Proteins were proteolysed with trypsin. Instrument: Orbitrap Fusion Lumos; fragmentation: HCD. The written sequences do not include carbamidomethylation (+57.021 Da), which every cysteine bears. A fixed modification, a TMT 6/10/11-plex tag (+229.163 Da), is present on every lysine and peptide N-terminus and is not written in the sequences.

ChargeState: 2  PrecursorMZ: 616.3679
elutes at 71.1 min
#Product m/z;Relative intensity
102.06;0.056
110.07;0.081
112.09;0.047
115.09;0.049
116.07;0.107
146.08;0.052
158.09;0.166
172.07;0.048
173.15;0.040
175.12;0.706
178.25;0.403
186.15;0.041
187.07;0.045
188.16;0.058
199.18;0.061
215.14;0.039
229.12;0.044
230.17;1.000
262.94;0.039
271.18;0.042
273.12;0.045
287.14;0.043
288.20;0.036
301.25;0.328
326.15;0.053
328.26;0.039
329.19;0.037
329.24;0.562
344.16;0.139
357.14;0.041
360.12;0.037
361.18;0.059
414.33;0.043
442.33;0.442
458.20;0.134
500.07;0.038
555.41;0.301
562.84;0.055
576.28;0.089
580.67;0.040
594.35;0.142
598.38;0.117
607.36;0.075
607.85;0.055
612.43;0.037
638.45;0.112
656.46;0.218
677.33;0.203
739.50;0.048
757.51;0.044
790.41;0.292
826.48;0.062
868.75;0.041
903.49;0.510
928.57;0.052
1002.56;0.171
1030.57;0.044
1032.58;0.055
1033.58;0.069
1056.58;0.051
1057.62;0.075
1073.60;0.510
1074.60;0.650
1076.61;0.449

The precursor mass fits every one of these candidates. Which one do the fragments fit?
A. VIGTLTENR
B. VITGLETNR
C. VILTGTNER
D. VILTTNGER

D
Matched b and y ions stand at 6 for A, 6 for B, 11 for C and 13 for D.

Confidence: 0.99
Peak labels: immonium E at 102.06, immonium R-NH3 at 112.09, y1-NH3 at 158.09, int. NG at 172.07, y1 at 175.12, int. GE at 187.07, int. LT at 215.14, intact tag at 230.17, int. TNG at 273.12, y2-NH3 at 287.14, a1 at 301.25, b1 at 329.24, y3-NH3 at 344.16, y3 at 361.18, a2 at 414.33, b2 at 442.33, y4-NH3 at 458.20, b3 at 555.41, y5 at 576.28, prec-H2O++ at 607.36, prec-NH3++ at 607.85, b4-H2O at 638.45, b4 at 656.46, y6 at 677.33, b5-H2O at 739.50, b5 at 757.51, y7 at 790.41, y8 at 903.49, b7 at 928.57, b8 at 1057.62